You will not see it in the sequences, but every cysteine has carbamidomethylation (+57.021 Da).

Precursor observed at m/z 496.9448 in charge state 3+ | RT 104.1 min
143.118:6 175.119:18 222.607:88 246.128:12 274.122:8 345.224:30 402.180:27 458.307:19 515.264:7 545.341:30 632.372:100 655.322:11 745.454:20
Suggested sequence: CLQLASALSSLGIR
Confidence: 99%
Calculated mass: 1487.8130 Da | Backbone bonds with an ion: 9 of 13 | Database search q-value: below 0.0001
Peak labels:
175.119 → y1+
246.128 → a2+
274.122 → b2+
345.224 → y3+
402.180 → b3+
458.307 → y4+
515.264 → b4+
545.341 → y5+
632.372 → y6+
655.322 → b6-H2O+
745.454 → y7+

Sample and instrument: Origin (species): Cajanus cajan. Recorded for this sample: material: leaf. Digestion enzyme: trypsin. Instrument | Q Exactive HF.